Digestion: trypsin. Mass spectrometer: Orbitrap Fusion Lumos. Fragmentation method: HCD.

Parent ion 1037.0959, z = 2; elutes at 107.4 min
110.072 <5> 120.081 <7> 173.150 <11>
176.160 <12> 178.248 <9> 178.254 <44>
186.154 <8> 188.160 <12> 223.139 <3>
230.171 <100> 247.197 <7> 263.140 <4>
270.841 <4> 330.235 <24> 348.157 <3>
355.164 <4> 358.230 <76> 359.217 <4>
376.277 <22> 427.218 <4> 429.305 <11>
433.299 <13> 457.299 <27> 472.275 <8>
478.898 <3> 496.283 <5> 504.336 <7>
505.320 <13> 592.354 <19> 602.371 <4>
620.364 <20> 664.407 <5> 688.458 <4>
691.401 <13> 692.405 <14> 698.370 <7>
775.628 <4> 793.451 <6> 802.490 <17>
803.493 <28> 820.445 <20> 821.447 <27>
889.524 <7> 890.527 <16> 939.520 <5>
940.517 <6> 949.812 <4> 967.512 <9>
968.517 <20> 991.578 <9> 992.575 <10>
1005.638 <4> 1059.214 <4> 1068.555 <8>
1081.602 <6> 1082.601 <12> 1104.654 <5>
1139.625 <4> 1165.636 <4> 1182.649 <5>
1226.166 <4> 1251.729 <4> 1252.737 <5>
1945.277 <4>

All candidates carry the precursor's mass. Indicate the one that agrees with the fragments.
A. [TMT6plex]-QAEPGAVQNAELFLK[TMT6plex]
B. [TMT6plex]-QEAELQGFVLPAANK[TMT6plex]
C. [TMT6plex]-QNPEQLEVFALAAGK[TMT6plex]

It's C: [TMT6plex]-QNPEQLEVFALAAGK[TMT6plex].

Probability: 0.99
Fragment matches:
376.28 y1
433.30 y2
504.34 y3
688.46 y5
1005.64 y8
358.23 b1
472.28 b2
698.37 b4
939.52 b6
1068.56 b7
330.24 a1
355.16 internal-PEQ
120.08 immonium F
230.17 cleaved tag
940.52 b6 13C
Likely co-fragmented peptide: [TMT6plex]-QVYAEFLTSPLSEK[TMT6plex]/2 at m/z 1035.59, with b2 457.30, y2 505.32, y3 592.35, b3 620.36, b4 691.40, y5 802.49, b5 820.45, y6 889.52, b6 967.51